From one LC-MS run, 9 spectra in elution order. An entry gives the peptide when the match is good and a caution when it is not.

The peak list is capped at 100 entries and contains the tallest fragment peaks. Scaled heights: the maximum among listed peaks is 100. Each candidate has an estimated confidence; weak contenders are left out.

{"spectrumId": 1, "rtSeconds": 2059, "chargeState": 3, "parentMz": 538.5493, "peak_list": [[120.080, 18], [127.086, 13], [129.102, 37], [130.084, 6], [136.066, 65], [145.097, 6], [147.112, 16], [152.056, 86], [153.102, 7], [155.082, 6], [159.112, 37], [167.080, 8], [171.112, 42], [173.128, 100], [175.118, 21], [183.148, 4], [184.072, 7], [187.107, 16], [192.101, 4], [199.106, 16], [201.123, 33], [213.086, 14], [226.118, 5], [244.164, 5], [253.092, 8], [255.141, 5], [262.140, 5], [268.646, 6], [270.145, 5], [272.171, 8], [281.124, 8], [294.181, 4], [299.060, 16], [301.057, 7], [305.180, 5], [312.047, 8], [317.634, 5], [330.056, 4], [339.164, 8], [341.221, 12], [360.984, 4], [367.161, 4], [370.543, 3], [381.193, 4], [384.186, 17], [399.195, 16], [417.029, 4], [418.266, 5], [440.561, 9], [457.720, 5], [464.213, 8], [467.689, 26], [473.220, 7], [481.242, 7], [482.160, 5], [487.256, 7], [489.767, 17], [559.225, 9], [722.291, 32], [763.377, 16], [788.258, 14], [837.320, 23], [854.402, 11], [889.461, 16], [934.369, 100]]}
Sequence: SLS(ph)NPTPDYC(cam)HDK 0.95
Assigned peaks: y7 = 934.369 | a2 = 173.128 | y1-H2O = 129.102 | b2 = 201.123 | y5 = 722.291 | y7++ = 467.689 | y6 = 837.320 | b4-H3PO4 = 384.186 | y1 = 147.112 | y3 = 399.195 | int PDYC(cam)HD = 788.258 | y4 = 559.225 | b5-H3PO4 = 481.242 | y2 = 262.140 | b4 = 482.160 | b3-H3PO4 = 270.145 | y3-H2O = 381.193

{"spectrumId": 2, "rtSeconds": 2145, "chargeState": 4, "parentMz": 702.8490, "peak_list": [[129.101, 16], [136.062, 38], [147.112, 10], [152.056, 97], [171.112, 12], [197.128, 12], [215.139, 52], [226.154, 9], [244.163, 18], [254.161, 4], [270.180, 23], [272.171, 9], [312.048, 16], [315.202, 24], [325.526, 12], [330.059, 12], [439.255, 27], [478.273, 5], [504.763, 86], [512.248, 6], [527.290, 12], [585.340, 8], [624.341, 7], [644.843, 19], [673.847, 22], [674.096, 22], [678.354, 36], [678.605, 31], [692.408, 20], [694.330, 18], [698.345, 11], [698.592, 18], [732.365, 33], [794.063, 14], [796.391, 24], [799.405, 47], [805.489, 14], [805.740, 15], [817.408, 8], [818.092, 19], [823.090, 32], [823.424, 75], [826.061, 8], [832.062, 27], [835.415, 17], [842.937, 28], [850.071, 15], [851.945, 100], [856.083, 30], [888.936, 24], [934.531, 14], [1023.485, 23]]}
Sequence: ELPRPVLEGQQS(ph)ERTPNNRPDAPK 0.70 / ELPRPVLEGQQSERT(ph)PNNRPDAPK 0.20
Same sequence; the site is what is uncertain.
Assigned peaks (top candidate): b15-H3PO4++ = 851.945 | y9++ = 504.763 | a2 = 215.139 | precursor-H3PO4++++ = 678.354 | y13-H3PO4++ = 732.365 | precursor-H3PO4++++ M+1 = 678.605 | y22+++ = 856.083 | b21+++ = 832.062 | int PVLE = 439.255 | y14-H3PO4++ = 796.391 | y3 = 315.202 | y16-H3PO4++ = 888.936 | b6 = 692.408 | precursor-NH3++++ = 698.592 | y2 = 244.163 | y1-H2O = 129.101 | b8 = 934.531 | b7 = 805.489 | int PV = 197.128 | precursor-H2O++++ = 698.345 | y1 = 147.112 | y2-H2O = 226.154 | b11++ = 624.341 | b4-H2O = 478.273 | int PR = 254.161

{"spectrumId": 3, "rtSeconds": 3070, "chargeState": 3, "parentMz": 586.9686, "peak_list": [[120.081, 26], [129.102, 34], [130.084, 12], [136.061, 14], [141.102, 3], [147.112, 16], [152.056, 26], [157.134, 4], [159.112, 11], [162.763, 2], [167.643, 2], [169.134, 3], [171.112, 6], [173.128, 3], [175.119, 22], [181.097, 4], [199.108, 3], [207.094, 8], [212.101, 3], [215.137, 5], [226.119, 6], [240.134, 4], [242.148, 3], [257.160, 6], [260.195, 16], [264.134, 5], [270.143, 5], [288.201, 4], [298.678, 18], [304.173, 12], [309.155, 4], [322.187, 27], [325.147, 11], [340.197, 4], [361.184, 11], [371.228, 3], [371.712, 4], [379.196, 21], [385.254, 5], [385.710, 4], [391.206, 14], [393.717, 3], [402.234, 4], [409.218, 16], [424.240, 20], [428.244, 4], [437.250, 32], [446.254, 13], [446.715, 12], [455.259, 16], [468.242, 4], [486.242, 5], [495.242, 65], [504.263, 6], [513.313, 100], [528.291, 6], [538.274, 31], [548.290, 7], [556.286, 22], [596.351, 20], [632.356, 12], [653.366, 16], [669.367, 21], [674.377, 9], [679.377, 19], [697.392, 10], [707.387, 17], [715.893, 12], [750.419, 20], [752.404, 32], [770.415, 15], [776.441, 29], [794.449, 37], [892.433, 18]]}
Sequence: ALHSFITPPTT(ph)PQLR 0.98
Assigned peaks: y4 = 513.313 | y8++ = 495.242 | y7-H3PO4 = 794.449 | b7-H2O = 752.404 | b5-H2O = 538.274 | b3 = 322.187 | imm(F) = 120.081 | b5 = 556.286 | y1 = 175.119 | b6 = 669.367 | y5-H3PO4 = 596.351 | y7 = 892.433 | y5-H3PO4++ = 298.678 | b4 = 409.218 | b7 = 770.415 | b4-H2O = 391.206 | y8-H3PO4++ = 446.254 | b3-H2O = 304.173 | y7++ = 446.715 | y6-H3PO4 = 697.392 | a5 = 528.291 | y4++ = 257.160 | int TP-CO = 171.112 | int PQ = 226.119 | y8-H2O++ = 486.242 | int IT = 215.137 | y2 = 288.201 | int TP-H2O = 181.097 | b7++ = 385.710 | a2 = 157.134 | int TP = 199.108 | int QL = 242.148

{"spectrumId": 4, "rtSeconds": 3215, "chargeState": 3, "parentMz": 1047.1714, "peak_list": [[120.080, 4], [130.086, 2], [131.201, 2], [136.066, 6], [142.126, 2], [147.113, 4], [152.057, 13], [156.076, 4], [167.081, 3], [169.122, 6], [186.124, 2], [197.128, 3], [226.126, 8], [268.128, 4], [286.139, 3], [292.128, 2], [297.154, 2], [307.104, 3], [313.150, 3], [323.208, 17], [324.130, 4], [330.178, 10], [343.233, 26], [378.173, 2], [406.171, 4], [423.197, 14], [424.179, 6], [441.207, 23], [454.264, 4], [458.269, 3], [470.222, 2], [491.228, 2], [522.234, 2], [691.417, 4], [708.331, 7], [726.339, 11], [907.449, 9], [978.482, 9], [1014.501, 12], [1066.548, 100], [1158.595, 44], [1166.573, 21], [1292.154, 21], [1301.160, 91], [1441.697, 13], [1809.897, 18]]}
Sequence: GSVS(ph)QPSTPSPPKPTGIFQTSANSSFEPVK 0.45 / GS(ph)VSQPSTPSPPKPTGIFQTSANSSFEPVK 0.40
Same sequence; the site is what is uncertain.
Assigned peaks (top candidate): y20++ = 1066.548 | y25++ = 1301.160 | y22++ = 1158.595 | y3 = 343.233 | b5-H3PO4 = 441.207 | y11 = 1166.573 | y25-H2O++ = 1292.154 | y17 = 1809.897 | int PPK = 323.208 | y13 = 1441.697 | precursor-H3PO4+++ = 1014.501 | b8-H3PO4 = 726.339 | y9 = 978.482 | y8 = 907.449 | y1 = 147.113 | int PST-H2O = 268.128 | imm(F) = 120.080 | y4-H2O = 454.264 | b4-H3PO4 = 313.150 | int PV = 197.128 | int PST = 286.139 | int PSTPS = 470.222 | y1-NH3 = 130.086

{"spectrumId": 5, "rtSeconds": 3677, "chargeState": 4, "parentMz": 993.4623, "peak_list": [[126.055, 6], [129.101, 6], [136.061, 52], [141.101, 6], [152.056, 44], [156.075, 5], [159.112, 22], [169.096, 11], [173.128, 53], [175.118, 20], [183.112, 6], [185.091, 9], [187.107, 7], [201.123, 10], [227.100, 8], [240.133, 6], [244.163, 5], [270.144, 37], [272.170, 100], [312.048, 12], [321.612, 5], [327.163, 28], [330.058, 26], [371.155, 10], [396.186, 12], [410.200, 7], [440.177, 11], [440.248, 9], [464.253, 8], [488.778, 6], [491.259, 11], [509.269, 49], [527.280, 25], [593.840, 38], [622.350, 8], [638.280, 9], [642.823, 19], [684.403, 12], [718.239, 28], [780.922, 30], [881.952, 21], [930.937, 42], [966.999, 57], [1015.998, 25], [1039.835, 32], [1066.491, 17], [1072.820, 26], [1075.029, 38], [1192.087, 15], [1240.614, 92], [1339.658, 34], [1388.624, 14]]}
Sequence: SISVSALPASDS(ph)PTPSFSEGLSDTC(cam)IPLHASGRLT(ph)PR 0.25 / SIS(ph)VSALPASDSPTPSFSEGLSDTC(cam)IPLHASGRLT(ph)PR 0.20 / SISVS(ph)ALPASDSPTPSFSEGLSDTC(cam)IPLHASGRLT(ph)PR 0.10 / SISVSALPASDS(ph)PTPSFSEGLSDTC(cam)IPLHAS(ph)GRLTPR 0.05
Same sequence; the site is what is uncertain.
Assigned peaks (top candidate): y2 = 272.170 | y23-H3PO4++ = 1240.614 | y18-H3PO4++ = 966.999 | a2 = 173.128 | y16++ = 930.937 | y20-H3PO4++ = 1075.029 | y11-H3PO4++ = 593.840 | b3-H2O = 270.144 | y25-H3PO4++ = 1339.658 | y14-H3PO4++ = 780.922 | y29+++ = 1072.820 | b6-H2O = 527.280 | y18++ = 1015.998 | int SV-CO = 159.112 | y16-H3PO4++ = 881.952 | y1 = 175.118 | y11++ = 642.823 | y22-H3PO4++ = 1192.087 | int PA = 169.096 | b2 = 201.123 | int PASD = 371.155 | int PS = 185.091 | y3++ = 227.100 | int SV = 187.107 | int PA-CO = 141.101 | b2-H2O = 183.112 | y9-H3PO4++ = 488.778

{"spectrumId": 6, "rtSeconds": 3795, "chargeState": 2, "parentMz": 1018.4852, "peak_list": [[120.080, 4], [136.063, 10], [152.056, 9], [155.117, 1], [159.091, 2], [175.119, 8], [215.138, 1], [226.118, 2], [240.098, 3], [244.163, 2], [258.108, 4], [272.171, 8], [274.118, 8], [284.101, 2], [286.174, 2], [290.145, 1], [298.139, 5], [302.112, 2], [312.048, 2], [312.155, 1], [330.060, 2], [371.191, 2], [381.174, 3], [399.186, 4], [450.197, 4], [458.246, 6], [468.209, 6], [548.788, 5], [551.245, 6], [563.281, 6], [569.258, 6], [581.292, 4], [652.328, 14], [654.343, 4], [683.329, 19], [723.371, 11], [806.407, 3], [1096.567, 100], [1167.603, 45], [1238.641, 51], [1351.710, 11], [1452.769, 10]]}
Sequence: TSS(ph)LDTLAAPYLAGHWPR 0.45 / T(ph)SSLDTLAAPYLAGHWPR 0.30 / TS(ph)SLDTLAAPYLAGHWPR 0.25
Same sequence; the site is what is uncertain.
Assigned peaks (top candidate): y9 = 1096.567 | y11 = 1238.641 | y10 = 1167.603 | y5 = 652.328 | y6 = 723.371 | y13 = 1452.769 | y1 = 175.119 | y2 = 272.171 | y3 = 458.246 | y9++ = 548.788 | b3-H3PO4 = 258.108 | b4-H3PO4 = 371.191 | imm(W) = 159.091 | int TLA = 286.174 | int TL = 215.138

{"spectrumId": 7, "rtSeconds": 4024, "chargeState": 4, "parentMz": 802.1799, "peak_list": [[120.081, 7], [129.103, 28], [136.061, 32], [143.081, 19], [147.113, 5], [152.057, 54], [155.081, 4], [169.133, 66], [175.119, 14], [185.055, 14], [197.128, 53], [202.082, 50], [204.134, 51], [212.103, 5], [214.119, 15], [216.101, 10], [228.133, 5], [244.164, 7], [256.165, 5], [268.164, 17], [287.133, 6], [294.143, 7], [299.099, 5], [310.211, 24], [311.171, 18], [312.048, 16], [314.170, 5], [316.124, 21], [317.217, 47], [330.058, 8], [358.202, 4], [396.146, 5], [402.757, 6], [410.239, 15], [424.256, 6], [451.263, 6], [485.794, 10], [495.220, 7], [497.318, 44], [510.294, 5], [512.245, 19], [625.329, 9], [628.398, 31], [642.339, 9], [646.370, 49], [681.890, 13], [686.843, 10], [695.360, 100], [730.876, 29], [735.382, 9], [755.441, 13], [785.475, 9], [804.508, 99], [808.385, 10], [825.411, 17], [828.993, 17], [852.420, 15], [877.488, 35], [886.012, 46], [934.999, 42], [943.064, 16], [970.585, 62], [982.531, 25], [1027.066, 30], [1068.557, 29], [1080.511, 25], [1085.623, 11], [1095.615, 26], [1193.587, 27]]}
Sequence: NSNPVIAELSQAINSGTLLSKPS(ph)PPLPPKR 0.99
Assigned peaks: y7 = 804.508 | y9-H3PO4 = 970.585 | b2 = 202.082 | y17-H3PO4++ = 886.012 | y4 = 497.318 | y17++ = 934.999 | y19++ = 1027.066 | y9 = 1068.557 | y18-H2O++ = 982.531 | int PVI = 310.211 | b3 = 316.124 | b5 = 512.245 | int NPV = 311.171 | y16-H3PO4++ = 828.993 | b8 = 825.411 | y1 = 175.119 | b2-NH3 = 185.055 | y21-H3PO4++ = 1085.623 | y9-H3PO4++ = 485.794 | b8-NH3 = 808.385 | y11++ = 642.339 | b6 = 625.329 | y15-H3PO4++ = 785.475 | b5-NH3 = 495.220 | int SQA = 287.133 | y7++ = 402.757 | int NPVI = 424.256 | int IAE = 314.170 | b3-NH3 = 299.099 | b4-NH3 = 396.146 | int PVIAE = 510.294

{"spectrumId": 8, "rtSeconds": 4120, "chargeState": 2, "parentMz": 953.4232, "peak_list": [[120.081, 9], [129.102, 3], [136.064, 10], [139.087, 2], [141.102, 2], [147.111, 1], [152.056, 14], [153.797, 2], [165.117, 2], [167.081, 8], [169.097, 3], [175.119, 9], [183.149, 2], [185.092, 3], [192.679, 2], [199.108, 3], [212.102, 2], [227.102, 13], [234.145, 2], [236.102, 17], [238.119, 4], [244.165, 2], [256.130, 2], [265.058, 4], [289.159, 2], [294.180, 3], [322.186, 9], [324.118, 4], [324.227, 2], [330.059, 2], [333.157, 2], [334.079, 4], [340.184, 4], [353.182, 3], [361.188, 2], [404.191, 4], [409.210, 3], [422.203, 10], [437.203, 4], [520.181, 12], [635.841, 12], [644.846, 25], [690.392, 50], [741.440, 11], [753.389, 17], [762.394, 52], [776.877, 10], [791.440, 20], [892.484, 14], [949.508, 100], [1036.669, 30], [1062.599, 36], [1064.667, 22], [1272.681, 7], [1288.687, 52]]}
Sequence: VSS(ph)PS(ph)PELGTTPASIFR 0.60 / VS(ph)SPS(ph)PELGTTPASIFR 0.40
Same sequence; the site is what is uncertain.
Assigned peaks (top candidate): y9 = 949.508 | y12 = 1288.687 | y6 = 690.392 | y10 = 1062.599 | y12++ = 644.846 | y7 = 791.440 | y8 = 892.484 | int PE = 227.102 | y12-H2O++ = 635.841 | b5-H3PO4 = 520.181 | y14++ = 776.877 | y2 = 322.186 | y1 = 175.119 | imm(F) = 120.081 | int PEL = 340.184 | int S(ph)P = 265.058 | b4-H3PO4 = 353.182 | int TP = 199.108 | b2-H2O = 169.097 | b3-H3PO4 = 256.130

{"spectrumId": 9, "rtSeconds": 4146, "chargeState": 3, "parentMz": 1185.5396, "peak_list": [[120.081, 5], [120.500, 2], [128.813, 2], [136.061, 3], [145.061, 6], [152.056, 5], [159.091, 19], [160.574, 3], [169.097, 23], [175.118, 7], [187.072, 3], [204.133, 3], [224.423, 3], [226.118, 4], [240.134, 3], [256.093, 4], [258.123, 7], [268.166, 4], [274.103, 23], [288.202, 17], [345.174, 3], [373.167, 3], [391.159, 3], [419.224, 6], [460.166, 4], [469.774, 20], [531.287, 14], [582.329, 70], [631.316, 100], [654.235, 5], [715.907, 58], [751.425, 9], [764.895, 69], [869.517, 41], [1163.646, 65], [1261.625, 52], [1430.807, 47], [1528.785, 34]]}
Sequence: SGEVDATS(ph)DQEESVAWALAPAVPQS(ph)PLKNELR 0.35 / SGEVDATSDQEES(ph)VAWALAPAVPQS(ph)PLKNELR 0.30 / SGEVDAT(ph)SDQEESVAWALAPAVPQS(ph)PLKNELR 0.20
Same sequence; the site is what is uncertain.
Assigned peaks (top candidate): y10++ = 631.316 | y10-H3PO4++ = 582.329 | y13++ = 764.895 | y10-H3PO4 = 1163.646 | y13-H3PO4++ = 715.907 | y10 = 1261.625 | y13-H3PO4 = 1430.807 | y7 = 869.517 | y13 = 1528.785 | int AP = 169.097 | b3 = 274.103 | y8-H3PO4++ = 469.774 | imm(W) = 159.091 | y2 = 288.202 | y4 = 531.287 | y14-H3PO4++ = 751.425 | int AW = 258.123 | y1 = 175.118 | b2 = 145.061 | int PAV = 268.166 | b3-H2O = 256.093 | int PQ = 226.118 | a4 = 345.174 | b4 = 373.167 | int APA = 240.134 | int GE = 187.072

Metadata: Taxonomy: Homo sapiens. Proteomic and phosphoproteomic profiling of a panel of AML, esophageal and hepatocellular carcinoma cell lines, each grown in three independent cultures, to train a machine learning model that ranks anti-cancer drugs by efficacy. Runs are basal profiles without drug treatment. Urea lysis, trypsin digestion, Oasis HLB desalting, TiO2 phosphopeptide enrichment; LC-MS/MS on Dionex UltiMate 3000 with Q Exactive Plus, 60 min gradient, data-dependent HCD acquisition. The sample was digested using trypsin. Note that the instrument was Q Exactive Plus.